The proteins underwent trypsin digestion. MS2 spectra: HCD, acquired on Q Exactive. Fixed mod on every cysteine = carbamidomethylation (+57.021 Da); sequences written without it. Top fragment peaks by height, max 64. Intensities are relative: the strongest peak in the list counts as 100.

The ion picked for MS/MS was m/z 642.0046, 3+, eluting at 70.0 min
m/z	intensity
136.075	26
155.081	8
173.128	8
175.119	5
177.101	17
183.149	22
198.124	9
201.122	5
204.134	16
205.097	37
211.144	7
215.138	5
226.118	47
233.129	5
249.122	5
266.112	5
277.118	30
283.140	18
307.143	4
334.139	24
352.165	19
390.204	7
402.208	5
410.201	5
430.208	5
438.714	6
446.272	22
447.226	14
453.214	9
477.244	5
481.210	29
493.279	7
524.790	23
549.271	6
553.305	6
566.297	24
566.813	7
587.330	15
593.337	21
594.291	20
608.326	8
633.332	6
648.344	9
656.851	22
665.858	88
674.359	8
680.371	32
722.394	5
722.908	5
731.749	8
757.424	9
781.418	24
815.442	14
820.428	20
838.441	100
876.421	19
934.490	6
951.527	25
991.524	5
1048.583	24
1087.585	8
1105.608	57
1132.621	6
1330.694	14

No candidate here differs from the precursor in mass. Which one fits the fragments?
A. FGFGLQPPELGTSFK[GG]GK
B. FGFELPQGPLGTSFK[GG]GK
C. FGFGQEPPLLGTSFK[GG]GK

Result: B, FGFELPQGPLGTSFK[GG]GK. The counts of b and y ions that match are 9 for A, 19 for B and 9 for C.

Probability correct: 99%
Matched peaks:
- 838.44: y7
- 665.86: y12²⁺
- 1105.61: y10
- 226.12: internal PQ
- 205.10: b2
- 680.37: y5
- 277.12: internal FE
- 481.21: b4
- 951.53: y8
- 334.14: internal GFE
- 1048.58: y9
- 566.30: a5
- 781.42: y6
- 524.79: y9²⁺
- 656.85: y12-H2O²⁺
- 446.27: y3
- 183.15: internal LP-CO
- 593.34: y4
- 820.43: y7-H2O
- 594.29: b5
- 352.17: b3
- 876.42: b8
- 283.14: internal PQG
- 177.10: a2
- 204.13: y2
- 447.23: internal GFEL
- 1330.69: y12
- 453.21: a4
- 198.12: internal PQ-CO
- 1087.59: y10-H2O
- 155.08: internal GP
- 608.33: y11-H2O²⁺
- 390.20: internal FEL
- 493.28: internal PQGPL
- 211.14: internal LP
- 553.31: y10²⁺
- 934.49: y8-NH3
- 477.24: internal SFK[GG]
- 722.39: y13²⁺
- 249.12: internal FE-CO